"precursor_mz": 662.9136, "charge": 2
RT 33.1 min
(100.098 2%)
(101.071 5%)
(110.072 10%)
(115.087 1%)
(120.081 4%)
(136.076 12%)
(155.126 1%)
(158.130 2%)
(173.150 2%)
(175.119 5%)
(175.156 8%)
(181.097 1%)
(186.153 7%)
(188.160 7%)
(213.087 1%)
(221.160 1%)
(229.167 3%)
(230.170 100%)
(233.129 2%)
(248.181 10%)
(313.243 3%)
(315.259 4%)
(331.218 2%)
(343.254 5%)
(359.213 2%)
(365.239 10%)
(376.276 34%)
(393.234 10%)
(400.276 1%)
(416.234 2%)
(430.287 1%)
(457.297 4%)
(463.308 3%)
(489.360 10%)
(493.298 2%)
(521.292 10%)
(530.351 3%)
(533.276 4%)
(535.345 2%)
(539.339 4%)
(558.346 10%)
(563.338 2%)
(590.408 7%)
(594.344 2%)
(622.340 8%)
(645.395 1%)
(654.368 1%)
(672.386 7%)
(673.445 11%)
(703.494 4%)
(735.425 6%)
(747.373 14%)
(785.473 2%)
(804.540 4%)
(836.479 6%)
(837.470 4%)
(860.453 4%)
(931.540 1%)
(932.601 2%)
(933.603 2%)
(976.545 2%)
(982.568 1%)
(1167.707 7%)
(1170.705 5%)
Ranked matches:
1) [TMT6plex]-YQTLTLK[TMT6plex] - 99%
Mods: a TMT 6/10/11-plex tag on the N-terminus and a TMT 6/10/11-plex tag on K7
Mass error: -3.1 ppm
Share of listed intensity explained: 56%
Backbone bonds with an ion: 6 of 6
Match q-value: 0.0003
Source protein: Structural maintenance of chromosomes protein (smc3, Q803N2)
Residues: 957-963
Neutral mass: 1323.813 Da
Order taken from the database: none
Explained peaks:
(100.098 2%) none
(101.071 5%) immonium Q
(110.072 10%) none
(115.087 1%) none
(120.081 4%) none
(136.076 12%) immonium Y
(155.126 1%) none
(158.130 2%) none
(173.150 2%) none
(175.119 5%) none
(175.156 8%) none
(181.097 1%) none
(186.153 7%) none
(188.160 7%) none
(213.087 1%) none
(221.160 1%) none
(229.167 3%) none
(230.170 100%) whole tag
(233.129 2%) none
(248.181 10%) none
(313.243 3%) none
(315.259 4%) none
(331.218 2%) none
(343.254 5%) none
(359.213 2%) none
(365.239 10%) a1
(376.276 34%) y1
(393.234 10%) b1
(400.276 1%) none
(416.234 2%) none
(430.287 1%) none
(457.297 4%) none
(463.308 3%) none
(489.360 10%) y2
(493.298 2%) a2
(521.292 10%) b2
(530.351 3%) none
(533.276 4%) none
(535.345 2%) none
(539.339 4%) none
(558.346 10%) none
(563.338 2%) none
(590.408 7%) y3
(594.344 2%) a3
(622.340 8%) b3
(645.395 1%) none
(654.368 1%) none
(672.386 7%) none
(673.445 11%) none
(703.494 4%) y4
(735.425 6%) b4
(747.373 14%) none
(785.473 2%) none
(804.540 4%) y5
(836.479 6%) b5
(837.470 4%) none
(860.453 4%) none
(931.540 1%) b6-18
(932.601 2%) y6
(933.603 2%) y6 M+1
(976.545 2%) none
(982.568 1%) none
(1167.707 7%) none
(1170.705 5%) none

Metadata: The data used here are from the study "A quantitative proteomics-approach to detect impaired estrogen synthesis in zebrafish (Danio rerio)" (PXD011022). Sampled organism(s): Danio rerio. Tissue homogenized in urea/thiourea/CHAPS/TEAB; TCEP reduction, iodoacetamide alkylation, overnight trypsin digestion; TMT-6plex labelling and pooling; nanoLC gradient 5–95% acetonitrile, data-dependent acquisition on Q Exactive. Sample details: material: testis; time: 21 days exposure. The peptides come from proteins digested with trypsin. Analysis was carried out on Q Exactive.